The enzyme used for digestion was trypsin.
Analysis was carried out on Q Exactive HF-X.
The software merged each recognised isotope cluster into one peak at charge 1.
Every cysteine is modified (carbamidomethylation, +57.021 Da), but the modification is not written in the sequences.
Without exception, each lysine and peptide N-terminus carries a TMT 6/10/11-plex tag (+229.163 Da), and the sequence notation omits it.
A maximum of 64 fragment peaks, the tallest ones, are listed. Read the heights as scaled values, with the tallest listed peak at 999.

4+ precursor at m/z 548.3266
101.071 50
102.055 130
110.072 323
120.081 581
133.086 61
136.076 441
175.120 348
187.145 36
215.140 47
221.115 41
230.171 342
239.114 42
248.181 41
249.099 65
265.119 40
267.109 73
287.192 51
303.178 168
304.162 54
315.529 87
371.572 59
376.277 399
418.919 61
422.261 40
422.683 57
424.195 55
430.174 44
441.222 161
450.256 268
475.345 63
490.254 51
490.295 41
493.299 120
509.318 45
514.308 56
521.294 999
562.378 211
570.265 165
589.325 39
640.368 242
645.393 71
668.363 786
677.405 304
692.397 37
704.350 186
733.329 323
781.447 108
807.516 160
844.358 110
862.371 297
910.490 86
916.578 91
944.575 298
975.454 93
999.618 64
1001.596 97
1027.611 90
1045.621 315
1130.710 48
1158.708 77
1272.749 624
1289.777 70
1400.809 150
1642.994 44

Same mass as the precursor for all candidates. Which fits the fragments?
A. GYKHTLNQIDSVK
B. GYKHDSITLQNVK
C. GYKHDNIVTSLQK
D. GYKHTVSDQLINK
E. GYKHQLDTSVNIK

A, which is GYKHTLNQIDSVK. The matched b and y ions number 14 for A, 8 for B, 7 for C, 8 for D and 7 for E.

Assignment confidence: high
Fragment matches: 101.071 is imm(Q), 110.072 is imm(H), 136.076 is imm(Y), 230.171 is whole tag, 287.192 is b1, 315.529 is b4³⁺, 376.277 is y1, 422.261 is a2, 450.256 is b2, 475.345 is y2, 514.308 is b5-H2O²⁺, 562.378 is y3, 677.405 is y4, 692.397 is y10²⁺, 807.516 is b3, 916.578 is a4, 944.575 is b4, 1027.611 is b5-H2O, 1045.621 is b5, 1130.710 is a6, 1158.708 is b6, 1272.749 is b7, 1400.809 is b8